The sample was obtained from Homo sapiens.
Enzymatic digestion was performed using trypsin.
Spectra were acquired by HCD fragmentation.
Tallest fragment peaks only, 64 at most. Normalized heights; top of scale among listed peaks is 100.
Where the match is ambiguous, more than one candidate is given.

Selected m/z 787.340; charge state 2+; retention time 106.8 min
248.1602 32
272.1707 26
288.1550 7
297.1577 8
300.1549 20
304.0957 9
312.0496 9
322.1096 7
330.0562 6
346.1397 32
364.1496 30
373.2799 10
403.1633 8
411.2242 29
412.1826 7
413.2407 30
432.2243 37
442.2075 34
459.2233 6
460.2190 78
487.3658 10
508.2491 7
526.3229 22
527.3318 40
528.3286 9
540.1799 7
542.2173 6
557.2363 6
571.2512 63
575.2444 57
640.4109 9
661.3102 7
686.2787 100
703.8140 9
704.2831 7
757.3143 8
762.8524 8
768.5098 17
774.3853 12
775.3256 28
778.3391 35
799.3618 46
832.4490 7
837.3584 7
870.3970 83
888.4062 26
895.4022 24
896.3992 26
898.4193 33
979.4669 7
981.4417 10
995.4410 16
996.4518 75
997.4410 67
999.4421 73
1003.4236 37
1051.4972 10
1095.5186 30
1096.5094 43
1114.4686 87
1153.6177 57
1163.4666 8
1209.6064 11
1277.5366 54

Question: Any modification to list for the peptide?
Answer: Yes. Reportable: cyclisation to pyroglutamate on the N-terminus and carbamidomethylation on C10.

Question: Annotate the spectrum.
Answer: 686.2787 [y5]; 1114.4686 [y9]; 870.3970 [y7]; 460.2190 [b4]; 999.4421 [y8]; 571.2512 [y4]; 575.2444 [b5]; 1277.5366 [y10]; 799.3618 [y6]; 432.2243 [a4]; 1003.4236 [b9]; 778.3391 [precursor-H2O++]; 442.2075 [b4-H2O]; 248.1602 [y2]; 411.2242 [y3]; 775.3256 [b7]; 888.4062 [b8]; 300.1549 [AID internal]; 981.4417 [y8-H2O]; 757.3143 [b7-H2O]; 297.1577 [b3]; 1163.4666 [b10]; 704.2831 [b6]; 557.2363 [b5-H2O]

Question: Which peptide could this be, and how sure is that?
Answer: (pyro)-QGKYDEAIDC(cam)YTK, probability 99%

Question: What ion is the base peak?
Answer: m/z 686.2787 = y5; the last 5 residues (DCYTK), charge 1+.

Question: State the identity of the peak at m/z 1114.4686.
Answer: m/z 1114.4686 is due to y9, that is, the last 9 residues (DEAIDCYTK), charge 1+.

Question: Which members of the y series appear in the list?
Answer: y2, y3, y4, y5, y6, y7, y8, y9 and y10.

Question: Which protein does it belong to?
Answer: RNA polymerase II-associated protein 3 (RPAP3, Q9H6T3), residues 146 to 158.